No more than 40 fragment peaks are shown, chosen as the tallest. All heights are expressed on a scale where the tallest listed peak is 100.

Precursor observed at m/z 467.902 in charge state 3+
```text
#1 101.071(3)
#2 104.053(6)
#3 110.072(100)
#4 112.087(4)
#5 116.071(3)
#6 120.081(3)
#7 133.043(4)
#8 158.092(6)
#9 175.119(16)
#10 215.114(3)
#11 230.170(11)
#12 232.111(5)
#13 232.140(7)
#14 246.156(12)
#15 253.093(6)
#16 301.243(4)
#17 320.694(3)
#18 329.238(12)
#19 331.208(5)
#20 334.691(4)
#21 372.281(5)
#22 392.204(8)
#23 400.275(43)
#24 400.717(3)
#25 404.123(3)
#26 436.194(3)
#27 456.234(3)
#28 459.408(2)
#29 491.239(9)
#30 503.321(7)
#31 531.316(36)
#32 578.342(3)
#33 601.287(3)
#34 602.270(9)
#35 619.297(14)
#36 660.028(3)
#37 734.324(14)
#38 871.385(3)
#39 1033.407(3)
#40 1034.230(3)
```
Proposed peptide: (+229.16)-VAMHDQC(+57.02)VGR
Assignment confidence: secure, 99%
Modified residues: a TMT 6/10/11-plex tag on the N-terminus and carbamidomethylation on C7
Elemental formula: C54[13C]4H97N18[15N]O17S2
Bonds covered: 9 of 9
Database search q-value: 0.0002
Observed mass: 1400.684 Da
Residues whose order the peaks leave open: none
Explained peaks: [(175.119, "y1"), (232.140, "y2"), (331.208, "y3"), (491.239, "y4"), (619.297, "y5"), (734.324, "y6"), (871.385, "y7"), (436.194, "y7 2+"), (329.238, "b1"), (400.275, "b2"), (531.316, "b3"), (334.691, "b4 2+"), (392.204, "b5 2+"), (456.234, "b6 2+"), (158.092, "y1-NH3"), (215.114, "y2-NH3"), (602.270, "y5-NH3"), (301.243, "a1"), (372.281, "a2"), (503.321, "a3"), (253.093, "HD internal"), (404.123, "DQC(+57.02) internal"), (101.071, "imm Q"), (104.053, "imm M"), (110.072, "imm H"), (112.087, "imm R-NH3"), (133.043, "imm C(cam)"), (230.170, "tag ion")]

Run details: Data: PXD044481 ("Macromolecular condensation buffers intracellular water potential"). Sample source (organism): Mus musculus. Experimental condition: material: primary lung fibroblasts; tmt channels: control, hypoosmotic, hyperosmotic, low temperature, high temperature (duplicates) mixed in one run. The proteins underwent trypsin digestion. Instrument: Q Exactive, HCD.